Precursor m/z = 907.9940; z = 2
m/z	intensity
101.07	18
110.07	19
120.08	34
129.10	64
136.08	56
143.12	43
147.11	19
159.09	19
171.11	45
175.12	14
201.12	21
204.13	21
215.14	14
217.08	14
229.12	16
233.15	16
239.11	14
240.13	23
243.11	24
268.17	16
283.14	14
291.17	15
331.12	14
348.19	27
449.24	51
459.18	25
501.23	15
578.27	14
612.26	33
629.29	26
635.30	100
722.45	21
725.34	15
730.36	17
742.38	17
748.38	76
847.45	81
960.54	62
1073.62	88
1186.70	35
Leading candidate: AVTDNQILIVIGETGSGK
Match probability: 0.99
Mods: none
Formula: C78H135N21O28
Matched intensity: 77%
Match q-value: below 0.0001
Observed mass: 1813.973 Da
Labelled peaks: 101.07 -> Q immonium; 129.10 -> y1-H2O; 143.12 -> a2; 147.11 -> y1; 171.11 -> b2; 201.12 -> int VT; 204.13 -> y2; 217.08 -> int TD; 243.11 -> int NQ; 291.17 -> y3; 331.12 -> int TDN; 348.19 -> y4; 449.24 -> y5; 459.18 -> int TDNQ; 501.23 -> b5; 578.27 -> y6; 612.26 -> b6-NH3; 629.29 -> b6; 635.30 -> y7; 725.34 -> b7-NH3; 742.38 -> b7; 748.38 -> y8; 847.45 -> y9; 960.54 -> y10; 1073.62 -> y11; 1186.70 -> y12

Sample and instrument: The biological source of the sample is Drosophila melanogaster. Protease: trypsin. The peptide ions were fragmented by HCD; the mass spectrometer was Q Exactive.